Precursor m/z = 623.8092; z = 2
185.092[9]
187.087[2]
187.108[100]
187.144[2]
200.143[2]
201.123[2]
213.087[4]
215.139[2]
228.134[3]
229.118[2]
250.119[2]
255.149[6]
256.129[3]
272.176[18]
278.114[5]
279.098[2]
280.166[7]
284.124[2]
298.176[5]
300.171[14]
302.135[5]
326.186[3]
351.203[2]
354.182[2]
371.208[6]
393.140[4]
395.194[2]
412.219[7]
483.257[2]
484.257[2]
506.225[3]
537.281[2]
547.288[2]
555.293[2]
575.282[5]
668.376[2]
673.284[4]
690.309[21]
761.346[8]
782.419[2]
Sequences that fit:
* WLAPSLNYDPA (99%)
Bonds covered: 7 of 10 | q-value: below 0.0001 | Protein match: Methionine synthase (metH, Q8KBD1) | Species: Chlorobaculum tepidum
Assigned peaks:
185.092[9] int(PS)
187.087[2] unassigned
187.108[100] y2
187.144[2] unassigned
200.143[2] unassigned
201.123[2] int(SL)
213.087[4] int(DP)
215.139[2] unassigned
228.134[3] int(LN)
229.118[2] unassigned
250.119[2] int(NY-CO)
255.149[6] unassigned
256.129[3] int(APS)
272.176[18] a2
278.114[5] int(NY)
279.098[2] int(YD)
280.166[7] int(PSL-H2O)
284.124[2] y3-H2O
298.176[5] int(PSL)
300.171[14] b2
302.135[5] y3
326.186[3] unassigned
351.203[2] unassigned
354.182[2] unassigned
371.208[6] b3
393.140[4] int(NYD)
395.194[2] unassigned
412.219[7] int(PSLN)
483.257[2] unassigned
484.257[2] unassigned
506.225[3] int(LNYD)
537.281[2] b5-H2O
547.288[2] unassigned
555.293[2] b5
575.282[5] int(PSLNY)
668.376[2] b6
673.284[4] unassigned
690.309[21] int(PSLNYD)
761.346[8] y7-H2O
782.419[2] b7

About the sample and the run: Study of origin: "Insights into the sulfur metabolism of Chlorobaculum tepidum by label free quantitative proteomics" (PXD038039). This sample is of Chlorobaculum tepidum TLS origin. Conditions of this sample: material: whole cell lysate; time: 20 hours post incubation. Cleavage enzyme: trypsin. Acquired with HCD fragmentation.